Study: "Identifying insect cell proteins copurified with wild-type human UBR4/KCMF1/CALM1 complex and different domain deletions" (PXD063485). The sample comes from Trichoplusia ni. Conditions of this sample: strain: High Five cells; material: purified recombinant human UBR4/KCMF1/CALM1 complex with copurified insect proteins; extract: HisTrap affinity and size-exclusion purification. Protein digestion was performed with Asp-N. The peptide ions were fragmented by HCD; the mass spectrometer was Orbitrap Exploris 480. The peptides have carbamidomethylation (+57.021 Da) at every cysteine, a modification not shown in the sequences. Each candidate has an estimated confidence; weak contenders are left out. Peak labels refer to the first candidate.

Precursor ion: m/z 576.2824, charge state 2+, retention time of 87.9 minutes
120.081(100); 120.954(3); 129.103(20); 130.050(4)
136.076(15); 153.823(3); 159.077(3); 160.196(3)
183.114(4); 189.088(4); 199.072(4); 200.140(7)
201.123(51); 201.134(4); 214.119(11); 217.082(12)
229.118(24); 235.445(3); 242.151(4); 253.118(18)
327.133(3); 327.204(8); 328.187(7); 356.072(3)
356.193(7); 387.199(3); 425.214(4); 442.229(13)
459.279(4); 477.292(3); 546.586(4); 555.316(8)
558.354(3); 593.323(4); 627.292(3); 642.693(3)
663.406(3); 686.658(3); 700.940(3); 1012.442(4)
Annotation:
- 253.118: y2 +FS
- 229.118: b2 +DI
- 328.187: b3 +V
- 442.229: b4 +N
- 555.316: b5 +L
- 201.123: a2
- 189.088: internal SE-CO
- 199.072: internal SE-H2O
- 214.119: internal VN
- 217.082: internal SE
- 242.151: internal LQ
- 327.204: internal IVN
- 356.193: internal NLQ
- 120.081: imm(F)
Match: DIVNLQSEFS
Estimated confidence: 99%
Molecular formula: C50H78N12O19 | Share of listed intensity explained: 69% | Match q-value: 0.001 | Protein's organism: Trichoplusia ni | Neutral mass: 1150.550 Da | Residues the ladder does not order: D1-I2, Q6-E8, F9-S10